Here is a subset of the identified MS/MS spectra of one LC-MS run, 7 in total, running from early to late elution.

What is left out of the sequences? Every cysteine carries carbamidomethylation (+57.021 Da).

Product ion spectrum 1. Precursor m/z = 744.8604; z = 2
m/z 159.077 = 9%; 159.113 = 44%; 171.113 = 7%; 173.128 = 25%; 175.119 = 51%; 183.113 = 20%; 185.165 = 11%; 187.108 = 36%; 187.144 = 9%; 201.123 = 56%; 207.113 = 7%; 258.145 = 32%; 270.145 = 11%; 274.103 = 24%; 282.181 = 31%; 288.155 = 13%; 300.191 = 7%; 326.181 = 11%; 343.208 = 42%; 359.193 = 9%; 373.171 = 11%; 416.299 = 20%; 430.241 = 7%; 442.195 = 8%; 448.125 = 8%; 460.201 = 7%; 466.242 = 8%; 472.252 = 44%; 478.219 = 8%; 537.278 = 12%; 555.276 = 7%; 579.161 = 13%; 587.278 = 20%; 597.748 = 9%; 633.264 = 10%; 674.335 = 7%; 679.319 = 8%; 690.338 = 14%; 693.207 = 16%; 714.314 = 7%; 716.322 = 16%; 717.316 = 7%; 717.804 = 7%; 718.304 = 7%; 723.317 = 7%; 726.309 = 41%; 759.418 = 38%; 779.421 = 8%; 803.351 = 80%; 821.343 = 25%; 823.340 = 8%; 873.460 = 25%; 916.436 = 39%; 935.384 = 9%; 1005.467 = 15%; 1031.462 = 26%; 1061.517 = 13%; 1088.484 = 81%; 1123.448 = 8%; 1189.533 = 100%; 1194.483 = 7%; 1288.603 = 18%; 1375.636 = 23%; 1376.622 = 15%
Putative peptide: ISVTGDISEDEPAR [firm]
Calculated monoisotopic mass: 1487.7104 Da | Precursor neutral mass: 1487.706 Da
Fragment assignments: [(159.077, "internal TG"), (159.113, "internal SV-CO"), (173.128, "a2"), (175.119, "y1"), (183.113, "b2-H2O"), (187.108, "internal SV"), (201.123, "b2"), (258.145, "internal VTG"), (270.145, "internal SVT-H2O"), (274.103, "internal TGD"), (282.181, "b3-H2O"), (288.155, "internal SVT"), (300.191, "b3"), (326.181, "y3-NH3"), (343.208, "y3"), (373.171, "internal VTGD"), (472.252, "y4"), (555.276, "b6-H2O"), (587.278, "y5"), (679.319, "y13-H2O^2"), (716.322, "y6"), (803.351, "y7"), (916.436, "y8"), (1031.462, "y9"), (1088.484, "y10"), (1189.533, "y11"), (1288.603, "y12"), (1375.636, "y13")]

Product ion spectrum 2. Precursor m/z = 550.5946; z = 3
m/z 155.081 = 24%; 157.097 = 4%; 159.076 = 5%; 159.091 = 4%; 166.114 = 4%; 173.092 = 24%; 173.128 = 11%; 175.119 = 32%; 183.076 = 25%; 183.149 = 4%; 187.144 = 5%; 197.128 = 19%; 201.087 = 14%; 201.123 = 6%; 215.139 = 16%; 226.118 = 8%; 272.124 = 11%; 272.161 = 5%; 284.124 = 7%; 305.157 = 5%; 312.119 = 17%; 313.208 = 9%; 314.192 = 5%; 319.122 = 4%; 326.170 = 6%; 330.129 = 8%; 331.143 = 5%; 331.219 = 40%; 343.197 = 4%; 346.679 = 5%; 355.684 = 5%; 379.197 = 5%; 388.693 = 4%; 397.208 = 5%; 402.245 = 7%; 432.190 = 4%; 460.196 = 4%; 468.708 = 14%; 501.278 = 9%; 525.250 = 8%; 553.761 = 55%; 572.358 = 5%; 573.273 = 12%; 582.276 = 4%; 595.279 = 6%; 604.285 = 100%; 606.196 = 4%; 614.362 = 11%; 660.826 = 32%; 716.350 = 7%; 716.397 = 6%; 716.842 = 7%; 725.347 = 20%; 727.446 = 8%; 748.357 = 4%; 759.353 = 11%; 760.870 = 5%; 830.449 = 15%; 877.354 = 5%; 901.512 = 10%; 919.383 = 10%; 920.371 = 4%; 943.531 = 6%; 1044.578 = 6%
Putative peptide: EAEITGLCWSGDRR [firm]
Calculated monoisotopic mass: 1648.7628 Da | Precursor neutral mass: 1648.762 Da
Fragment assignments: [(159.076, "internal TG"), (159.091, "immonium W"), (166.114, "y2^2"), (173.092, "a2"), (175.119, "y1"), (183.076, "b2-H2O"), (187.144, "internal IT-CO"), (197.128, "internal IT-H2O"), (201.087, "b2"), (215.139, "internal IT"), (272.161, "internal ITG"), (312.119, "b3-H2O"), (313.208, "y2-H2O"), (314.192, "y2-NH3"), (330.129, "b3"), (331.143, "internal GLC"), (331.219, "y2"), (388.693, "y6^2"), (432.190, "internal TGLC"), (460.196, "y7-NH3^2"), (468.708, "y7^2"), (525.250, "y8^2"), (553.761, "y9^2"), (573.273, "y5-NH3"), (595.279, "y10-H2O^2"), (604.285, "y10^2"), (660.826, "y11^2"), (725.347, "y12^2"), (759.353, "y6-NH3"), (760.870, "y13^2"), (919.383, "y7-NH3")]
Likely also present: GVDVLIATPGR, charge 2, m/z 549.32; its peaks: b2 157.097, b3 272.124, y5 501.278, y6 614.362, y7 727.446

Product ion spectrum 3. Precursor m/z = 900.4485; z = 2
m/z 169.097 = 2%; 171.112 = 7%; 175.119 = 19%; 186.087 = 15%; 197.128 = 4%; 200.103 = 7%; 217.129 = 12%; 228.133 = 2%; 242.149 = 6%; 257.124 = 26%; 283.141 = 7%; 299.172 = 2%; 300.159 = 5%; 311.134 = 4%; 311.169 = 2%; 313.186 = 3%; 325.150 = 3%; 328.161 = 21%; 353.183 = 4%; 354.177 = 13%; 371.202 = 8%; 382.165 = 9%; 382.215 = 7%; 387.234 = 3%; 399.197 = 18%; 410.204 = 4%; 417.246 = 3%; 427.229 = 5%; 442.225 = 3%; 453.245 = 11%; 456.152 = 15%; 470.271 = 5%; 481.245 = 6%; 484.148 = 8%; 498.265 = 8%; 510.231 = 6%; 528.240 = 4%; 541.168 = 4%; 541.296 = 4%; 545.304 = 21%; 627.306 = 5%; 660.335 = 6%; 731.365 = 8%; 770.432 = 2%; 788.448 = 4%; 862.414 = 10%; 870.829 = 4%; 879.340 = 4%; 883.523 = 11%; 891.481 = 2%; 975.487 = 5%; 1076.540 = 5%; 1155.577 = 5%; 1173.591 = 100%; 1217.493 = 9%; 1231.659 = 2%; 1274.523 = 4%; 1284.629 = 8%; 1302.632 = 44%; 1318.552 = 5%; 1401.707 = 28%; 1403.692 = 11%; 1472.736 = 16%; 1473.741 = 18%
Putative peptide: AAGQAVEPTLMADQLER [firm]
Calculated monoisotopic mass: 1798.8883 Da | Precursor neutral mass: 1798.882 Da
Fragment assignments: [(171.112, "internal AV"), (175.119, "y1"), (186.087, "internal GQ"), (200.103, "b3"), (242.149, "internal QL"), (257.124, "internal AGQ"), (299.172, "internal QAV"), (311.134, "b4-NH3"), (328.161, "b4"), (371.202, "a5"), (399.197, "b5"), (417.246, "y3"), (470.271, "a6"), (481.245, "b6-NH3"), (498.265, "b6"), (545.304, "y4"), (627.306, "b7"), (660.335, "y5"), (731.365, "y6"), (862.414, "y7"), (975.487, "y8"), (1076.540, "y9"), (1155.577, "y10-H2O"), (1173.591, "y10"), (1284.629, "y11-H2O"), (1302.632, "y11"), (1401.707, "y12"), (1472.736, "y13"), (1473.741, "y13 iso1")]

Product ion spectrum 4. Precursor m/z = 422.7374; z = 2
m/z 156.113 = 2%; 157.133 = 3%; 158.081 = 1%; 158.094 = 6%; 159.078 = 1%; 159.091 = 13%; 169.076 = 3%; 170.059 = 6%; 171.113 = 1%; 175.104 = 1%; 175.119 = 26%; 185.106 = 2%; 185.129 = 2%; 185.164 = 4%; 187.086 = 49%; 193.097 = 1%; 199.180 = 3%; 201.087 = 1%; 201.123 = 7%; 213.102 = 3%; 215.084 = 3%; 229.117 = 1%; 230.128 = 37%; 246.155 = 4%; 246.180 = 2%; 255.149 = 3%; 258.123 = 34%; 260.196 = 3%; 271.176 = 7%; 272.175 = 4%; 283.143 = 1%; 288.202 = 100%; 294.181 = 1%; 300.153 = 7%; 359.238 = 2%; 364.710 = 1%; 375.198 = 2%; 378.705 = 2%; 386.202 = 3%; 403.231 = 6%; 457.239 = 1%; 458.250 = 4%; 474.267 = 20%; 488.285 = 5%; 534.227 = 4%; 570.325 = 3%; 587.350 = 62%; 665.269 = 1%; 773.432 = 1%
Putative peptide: AWLADLR [firm]
Calculated monoisotopic mass: 843.4603 Da | Precursor neutral mass: 843.460 Da
Fragment assignments: [(157.133, "internal LA-CO"), (158.094, "y1-NH3"), (159.091, "immonium W"), (175.119, "y1"), (185.129, "internal LA"), (201.123, "internal DL-CO"), (229.117, "internal DL"), (230.128, "a2"), (258.123, "b2"), (271.176, "y2-NH3"), (288.202, "y2"), (294.181, "y5^2"), (300.153, "internal LAD"), (378.705, "y6-NH3^2"), (386.202, "y3-NH3"), (403.231, "y3"), (457.239, "y4-NH3"), (474.267, "y4"), (570.325, "y5-NH3"), (587.350, "y5"), (773.432, "y6")]

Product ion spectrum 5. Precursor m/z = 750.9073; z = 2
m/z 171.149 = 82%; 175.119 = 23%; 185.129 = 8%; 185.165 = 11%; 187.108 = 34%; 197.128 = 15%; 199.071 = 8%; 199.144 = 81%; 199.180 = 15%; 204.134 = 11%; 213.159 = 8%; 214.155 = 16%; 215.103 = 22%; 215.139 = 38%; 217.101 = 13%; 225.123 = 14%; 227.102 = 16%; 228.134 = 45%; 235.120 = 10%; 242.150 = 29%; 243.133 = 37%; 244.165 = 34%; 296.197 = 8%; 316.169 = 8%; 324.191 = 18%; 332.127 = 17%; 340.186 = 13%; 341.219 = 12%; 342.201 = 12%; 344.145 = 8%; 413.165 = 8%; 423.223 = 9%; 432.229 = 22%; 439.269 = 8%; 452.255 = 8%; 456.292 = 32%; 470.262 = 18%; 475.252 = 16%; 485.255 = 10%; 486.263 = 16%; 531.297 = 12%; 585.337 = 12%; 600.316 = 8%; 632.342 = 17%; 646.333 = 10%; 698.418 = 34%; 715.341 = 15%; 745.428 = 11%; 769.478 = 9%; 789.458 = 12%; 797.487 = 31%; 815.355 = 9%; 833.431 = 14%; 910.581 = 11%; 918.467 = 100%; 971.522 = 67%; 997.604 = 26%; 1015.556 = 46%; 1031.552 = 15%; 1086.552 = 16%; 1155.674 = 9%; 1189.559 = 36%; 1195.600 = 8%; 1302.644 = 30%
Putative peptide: EIVQIPAFQGVDGK [good]
Calculated monoisotopic mass: 1499.7984 Da | Precursor neutral mass: 1499.800 Da
Fragment assignments: [(187.108, "y2-NH3"), (204.134, "y2"), (215.139, "a2"), (225.123, "b2-H2O"), (243.133, "b2"), (324.191, "b3-H2O"), (341.219, "internal IVQ"), (342.201, "b3"), (452.255, "b4-H2O"), (470.262, "b4"), (475.252, "y5"), (600.316, "internal PAFQGV"), (918.467, "y9"), (1031.552, "y10")]
Likely also present: DVESASLVIEPLAR, charge 2, m/z 749.91; its peaks: y1 175.119, b2 215.103, b3 344.145, y4 456.292, y5 585.337, y6 698.418, y7 797.487, y9 997.604, y11 1155.674

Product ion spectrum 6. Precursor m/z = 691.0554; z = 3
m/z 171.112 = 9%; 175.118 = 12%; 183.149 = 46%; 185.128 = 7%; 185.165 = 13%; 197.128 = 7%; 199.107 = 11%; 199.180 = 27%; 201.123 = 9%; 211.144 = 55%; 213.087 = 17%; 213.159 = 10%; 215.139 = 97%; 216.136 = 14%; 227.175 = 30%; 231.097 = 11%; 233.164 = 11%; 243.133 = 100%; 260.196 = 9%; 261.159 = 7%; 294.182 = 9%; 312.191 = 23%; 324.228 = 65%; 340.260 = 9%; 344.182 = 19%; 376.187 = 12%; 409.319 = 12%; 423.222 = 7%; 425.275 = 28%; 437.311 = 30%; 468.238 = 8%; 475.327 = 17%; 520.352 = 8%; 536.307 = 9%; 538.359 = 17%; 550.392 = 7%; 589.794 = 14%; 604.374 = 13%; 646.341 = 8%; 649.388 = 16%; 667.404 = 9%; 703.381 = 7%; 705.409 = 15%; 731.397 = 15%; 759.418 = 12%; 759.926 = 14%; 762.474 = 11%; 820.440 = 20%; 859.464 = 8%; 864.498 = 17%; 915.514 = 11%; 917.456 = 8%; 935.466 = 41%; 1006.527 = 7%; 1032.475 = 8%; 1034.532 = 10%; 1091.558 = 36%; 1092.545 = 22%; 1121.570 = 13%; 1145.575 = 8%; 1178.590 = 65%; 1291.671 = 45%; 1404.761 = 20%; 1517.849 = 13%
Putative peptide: IETPILILSGVDDTESKIK [firm]
Calculated monoisotopic mass: 2070.1460 Da | Precursor neutral mass: 2070.144 Da
Fragment assignments: [(171.112, "internal TP-CO"), (183.149, "internal PI-CO"), (199.107, "internal TP"), (199.180, "internal IL-CO"), (201.123, "internal LS"), (211.144, "internal PI"), (213.087, "internal ET-H2O"), (215.139, "a2"), (216.136, "internal SK"), (227.175, "internal IL"), (231.097, "internal ET"), (243.133, "b2"), (260.196, "y2"), (294.182, "internal TPI-H2O"), (312.191, "internal TPI"), (324.228, "internal PIL"), (340.260, "internal ILI"), (344.182, "b3"), (423.222, "b4-H2O"), (425.275, "internal TPIL"), (437.311, "internal PILI"), (468.238, "y8^2"), (475.327, "y4"), (536.307, "b5-H2O"), (550.392, "internal PILIL"), (589.794, "y11^2"), (604.374, "y5"), (646.341, "y12^2"), (649.388, "b6-H2O"), (667.404, "b6"), (705.409, "y6"), (759.418, "y14^2"), (759.926, "y14^2 iso1"), (762.474, "b7-H2O"), (820.440, "y7"), (864.498, "y16^2"), (917.456, "y8-H2O"), (935.466, "y8"), (1034.532, "y9"), (1091.558, "y10"), (1178.590, "y11"), (1291.671, "y12"), (1404.761, "y13"), (1517.849, "y14")]

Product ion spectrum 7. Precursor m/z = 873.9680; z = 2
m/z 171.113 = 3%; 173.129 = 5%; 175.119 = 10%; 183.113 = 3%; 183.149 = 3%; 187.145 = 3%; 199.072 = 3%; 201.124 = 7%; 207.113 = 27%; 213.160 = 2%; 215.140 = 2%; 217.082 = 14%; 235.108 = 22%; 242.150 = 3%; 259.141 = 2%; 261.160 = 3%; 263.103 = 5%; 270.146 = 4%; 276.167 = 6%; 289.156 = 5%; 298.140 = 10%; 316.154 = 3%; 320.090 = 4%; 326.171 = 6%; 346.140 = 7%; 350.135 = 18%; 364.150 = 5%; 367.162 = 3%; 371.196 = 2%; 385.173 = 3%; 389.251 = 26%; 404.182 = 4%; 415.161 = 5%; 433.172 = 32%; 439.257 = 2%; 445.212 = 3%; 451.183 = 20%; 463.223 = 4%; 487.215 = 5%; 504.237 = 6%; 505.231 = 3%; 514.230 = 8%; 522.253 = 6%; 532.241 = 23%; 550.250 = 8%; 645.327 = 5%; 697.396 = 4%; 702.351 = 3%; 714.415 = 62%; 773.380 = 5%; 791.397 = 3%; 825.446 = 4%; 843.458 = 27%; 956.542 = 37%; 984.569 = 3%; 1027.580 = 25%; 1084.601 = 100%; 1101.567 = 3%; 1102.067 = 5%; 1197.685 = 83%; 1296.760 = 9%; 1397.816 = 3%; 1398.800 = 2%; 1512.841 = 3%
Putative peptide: SFDTVLGALEPLDITR [firm]
Calculated monoisotopic mass: 1745.9200 Da | Precursor neutral mass: 1745.921 Da
Fragment assignments: [(171.113, "internal LG"), (173.129, "internal TV-CO"), (175.119, "y1"), (183.113, "internal TV-H2O"), (187.145, "internal IT-CO"), (199.072, "internal DT-H2O"), (201.124, "internal TV"), (207.113, "a2"), (213.160, "internal VL"), (215.140, "internal IT"), (217.082, "internal DT"), (235.108, "b2"), (242.150, "internal LGA"), (259.141, "y2-NH3"), (263.103, "internal FD"), (276.167, "y2"), (326.171, "internal PLD"), (346.140, "internal FDT-H2O"), (350.135, "b3"), (364.150, "internal FDT"), (371.196, "internal GALE"), (389.251, "y3"), (433.172, "b4-H2O"), (439.257, "internal PLDI"), (451.183, "b4"), (463.223, "internal FDTV"), (522.253, "a5"), (532.241, "b5-H2O"), (550.250, "b5"), (645.327, "b6-H2O"), (702.351, "b7-H2O"), (714.415, "y6"), (773.380, "b8-H2O"), (791.397, "b8"), (825.446, "y7-H2O"), (843.458, "y7"), (956.542, "y8"), (1027.580, "y9"), (1084.601, "y10"), (1197.685, "y11"), (1296.760, "y12"), (1512.841, "y14")]

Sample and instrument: Species in the dataset: Alteromonas macleodii and Ruegeria pomeroyi DSS-3. Two copiotrophic marine bacteria, Ruegeria pomeroyi DSS-3 and Alteromonas macleodii MIT1002, were grown in batch culture on glucose, acetate, or both at equal carbon equivalents. Growth, uptake, respiration and gene and protein expression were followed through the growth cycle to understand determinants of bacterial growth and carbon use efficiency. Proteomes of biological triplicates were measured by label-free LC-MS/MS. Enzyme used for proteolysis: trypsin. Note that the instrument was Orbitrap Fusion.